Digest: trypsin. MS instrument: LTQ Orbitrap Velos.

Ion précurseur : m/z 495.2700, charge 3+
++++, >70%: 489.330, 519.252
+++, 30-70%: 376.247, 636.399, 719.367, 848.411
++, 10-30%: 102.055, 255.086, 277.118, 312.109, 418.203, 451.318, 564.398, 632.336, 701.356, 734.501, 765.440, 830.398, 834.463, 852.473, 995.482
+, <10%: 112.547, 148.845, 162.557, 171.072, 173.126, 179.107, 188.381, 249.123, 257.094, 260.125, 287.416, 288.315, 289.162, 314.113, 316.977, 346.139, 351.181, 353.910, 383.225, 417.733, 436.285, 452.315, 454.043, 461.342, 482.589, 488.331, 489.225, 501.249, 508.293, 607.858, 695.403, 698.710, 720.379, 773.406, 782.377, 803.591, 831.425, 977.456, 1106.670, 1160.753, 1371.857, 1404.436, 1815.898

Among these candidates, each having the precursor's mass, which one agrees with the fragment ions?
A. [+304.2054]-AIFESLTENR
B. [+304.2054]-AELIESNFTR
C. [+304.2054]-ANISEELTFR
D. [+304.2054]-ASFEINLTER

Answer: A
Matched fragment ions of the b and y series: 13 for A, 1 for B, 1 for C and 3 for D.

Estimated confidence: secure
Annotated peaks: 102.055 (imm(E)), 249.123 (int FE-CO), 260.125 (y(4)^2+), 277.118 (int FE), 289.162 (y(2)), 351.181 (y(6)-H2O^2+), 376.247 (b(1)), 418.203 (y(3)), 461.342 (a(2)), 489.330 (b(2)), 501.249 (y(4)-H2O), 519.252 (y(4)), 632.336 (y(5)), 636.399 (b(3)), 701.356 (y(6)-H2O), 719.367 (y(6)), 765.440 (b(4)), 830.398 (y(7)-H2O), 834.463 (b(5)-H2O), 848.411 (y(7)), 852.473 (b(5)), 977.456 (y(8)-H2O), 995.482 (y(8))